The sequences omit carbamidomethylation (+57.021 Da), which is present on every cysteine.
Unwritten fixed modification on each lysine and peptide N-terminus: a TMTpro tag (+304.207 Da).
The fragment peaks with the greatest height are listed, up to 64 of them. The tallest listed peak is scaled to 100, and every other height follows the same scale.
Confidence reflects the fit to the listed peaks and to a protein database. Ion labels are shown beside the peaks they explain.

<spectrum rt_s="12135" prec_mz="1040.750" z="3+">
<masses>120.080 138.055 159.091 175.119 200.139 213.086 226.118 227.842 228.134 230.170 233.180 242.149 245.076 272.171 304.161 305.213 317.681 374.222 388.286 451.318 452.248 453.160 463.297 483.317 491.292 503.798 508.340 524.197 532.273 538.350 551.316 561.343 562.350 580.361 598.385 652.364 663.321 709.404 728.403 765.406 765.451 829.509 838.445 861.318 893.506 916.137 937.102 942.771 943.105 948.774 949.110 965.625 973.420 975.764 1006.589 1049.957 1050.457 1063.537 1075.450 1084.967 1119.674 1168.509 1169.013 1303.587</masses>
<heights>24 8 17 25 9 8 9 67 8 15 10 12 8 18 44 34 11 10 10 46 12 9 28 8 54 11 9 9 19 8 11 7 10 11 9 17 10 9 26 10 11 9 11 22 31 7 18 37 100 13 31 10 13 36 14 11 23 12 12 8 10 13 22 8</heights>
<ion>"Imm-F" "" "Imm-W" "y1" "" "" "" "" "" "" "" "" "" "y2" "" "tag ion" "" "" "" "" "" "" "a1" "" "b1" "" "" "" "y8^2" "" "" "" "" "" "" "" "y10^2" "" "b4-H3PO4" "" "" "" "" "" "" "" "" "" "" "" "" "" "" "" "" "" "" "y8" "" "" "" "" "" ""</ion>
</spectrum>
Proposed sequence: WPAS(ph)PGS(ph)HS(ph)NDDFDNWSTFRPR [0.80]
Measured neutral mass: 3119.228 Da

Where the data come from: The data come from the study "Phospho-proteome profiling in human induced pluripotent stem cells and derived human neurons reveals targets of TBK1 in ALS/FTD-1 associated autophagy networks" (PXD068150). Species: Homo sapiens. Sample details: method: TMTpro 18-plex, Orbitrap HCD MS2. Enzymatic digestion was performed using trypsin. Spectra were acquired by HCD fragmentation.